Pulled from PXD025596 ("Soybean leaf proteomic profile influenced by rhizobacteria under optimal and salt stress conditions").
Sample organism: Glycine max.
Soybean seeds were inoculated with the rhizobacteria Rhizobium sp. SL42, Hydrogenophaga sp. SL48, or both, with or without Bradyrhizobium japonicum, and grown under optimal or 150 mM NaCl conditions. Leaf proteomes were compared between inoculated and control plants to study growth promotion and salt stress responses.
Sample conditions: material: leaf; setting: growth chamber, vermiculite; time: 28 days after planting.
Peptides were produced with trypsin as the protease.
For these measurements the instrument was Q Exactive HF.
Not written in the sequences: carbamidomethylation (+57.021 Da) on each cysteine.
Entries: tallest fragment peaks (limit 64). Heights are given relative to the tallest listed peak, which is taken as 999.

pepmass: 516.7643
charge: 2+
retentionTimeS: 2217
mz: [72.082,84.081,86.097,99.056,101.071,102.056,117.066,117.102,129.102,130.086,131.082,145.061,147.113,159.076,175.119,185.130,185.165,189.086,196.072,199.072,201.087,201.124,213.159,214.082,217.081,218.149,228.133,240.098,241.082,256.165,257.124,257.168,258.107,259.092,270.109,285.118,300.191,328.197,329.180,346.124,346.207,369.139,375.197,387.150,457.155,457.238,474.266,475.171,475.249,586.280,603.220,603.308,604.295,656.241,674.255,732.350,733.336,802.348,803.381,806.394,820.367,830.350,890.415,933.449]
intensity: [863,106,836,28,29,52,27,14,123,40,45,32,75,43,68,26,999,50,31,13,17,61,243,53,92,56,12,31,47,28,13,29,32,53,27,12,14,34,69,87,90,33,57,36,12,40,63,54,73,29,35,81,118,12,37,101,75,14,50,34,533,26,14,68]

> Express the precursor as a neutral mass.
Applying (m/z − 1.00728) × 2 yields 1031.514 Da.

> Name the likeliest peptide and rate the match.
{"VLSEEEQAK": 0.99}

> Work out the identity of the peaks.
147.11	y1
218.15	y2
346.21	y3
475.25	y4
604.30	y5
733.34	y6
820.37	y7
933.45	y8
213.16	b2
300.19	b3
129.10	y1-H2O
130.09	y1-NH3
201.12	y2-NH3
328.20	y3-H2O
329.18	y3-NH3
457.24	y4-H2O
586.28	y5-H2O
185.17	a2
189.09	int. SE-CO
199.07	int. SE-H2O
217.08	int. SE
240.10	int. EQ-H2O
241.08	int. EE-H2O
258.11	int. EQ
259.09	int. EE
346.12	int. SEE
369.14	int. EEQ-H2O
387.15	int. EEQ
72.08	V immonium
84.08	K-NH3 immonium
86.10	L/I immonium
101.07	Q immonium
102.06	E immonium
Probably mixed in: GSSAEEVAER, 2+, precursor 517.74. Ions: b2 145.06, y1 175.12, y3 375.20, y4 474.27, y5 603.31, y6 732.35, y8 890.42